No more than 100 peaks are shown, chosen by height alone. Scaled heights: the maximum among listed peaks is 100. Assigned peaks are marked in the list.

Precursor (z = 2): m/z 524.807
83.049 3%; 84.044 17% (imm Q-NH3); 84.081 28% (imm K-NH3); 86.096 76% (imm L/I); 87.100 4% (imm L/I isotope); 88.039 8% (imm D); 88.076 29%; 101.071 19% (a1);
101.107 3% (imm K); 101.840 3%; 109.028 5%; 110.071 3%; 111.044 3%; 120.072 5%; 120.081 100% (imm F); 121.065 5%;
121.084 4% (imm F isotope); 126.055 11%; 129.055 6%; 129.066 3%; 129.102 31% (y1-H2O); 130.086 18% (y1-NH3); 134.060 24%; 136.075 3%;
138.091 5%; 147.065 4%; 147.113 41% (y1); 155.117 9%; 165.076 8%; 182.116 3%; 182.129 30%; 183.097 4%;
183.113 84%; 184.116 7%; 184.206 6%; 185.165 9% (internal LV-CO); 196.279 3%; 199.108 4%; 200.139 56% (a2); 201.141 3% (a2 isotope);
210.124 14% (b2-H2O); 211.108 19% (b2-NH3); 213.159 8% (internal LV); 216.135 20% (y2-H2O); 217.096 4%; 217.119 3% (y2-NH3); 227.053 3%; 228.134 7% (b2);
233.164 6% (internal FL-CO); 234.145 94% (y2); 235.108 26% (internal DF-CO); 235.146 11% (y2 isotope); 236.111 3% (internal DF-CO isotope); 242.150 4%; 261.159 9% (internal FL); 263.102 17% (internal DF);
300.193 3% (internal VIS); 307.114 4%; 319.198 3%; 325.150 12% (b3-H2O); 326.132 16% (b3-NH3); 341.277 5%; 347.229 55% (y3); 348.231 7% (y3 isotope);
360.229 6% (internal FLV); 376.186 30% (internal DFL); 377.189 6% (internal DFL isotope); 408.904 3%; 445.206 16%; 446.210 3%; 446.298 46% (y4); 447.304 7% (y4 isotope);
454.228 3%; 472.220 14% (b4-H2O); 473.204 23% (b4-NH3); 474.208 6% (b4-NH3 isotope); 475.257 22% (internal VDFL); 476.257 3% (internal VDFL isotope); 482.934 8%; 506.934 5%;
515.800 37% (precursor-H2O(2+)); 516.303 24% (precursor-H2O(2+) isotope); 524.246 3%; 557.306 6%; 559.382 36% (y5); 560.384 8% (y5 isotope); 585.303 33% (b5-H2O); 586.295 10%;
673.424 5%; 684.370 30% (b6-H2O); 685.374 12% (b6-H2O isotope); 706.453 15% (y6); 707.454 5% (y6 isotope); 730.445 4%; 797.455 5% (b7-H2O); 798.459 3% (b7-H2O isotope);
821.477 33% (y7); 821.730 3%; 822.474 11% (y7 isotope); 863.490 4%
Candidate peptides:
1. QVDFLVISK	99%
Modified residues: none
Formula: C49H81N11O14
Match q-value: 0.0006
Measured neutral mass: 1047.599 Da
Order taken from the database: Q1-V2

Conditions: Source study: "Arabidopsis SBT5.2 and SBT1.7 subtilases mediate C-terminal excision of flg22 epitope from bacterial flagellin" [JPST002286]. The protease here was trypsin. Fragmentation was carried out by HCD, with Q Exactive as the instrument.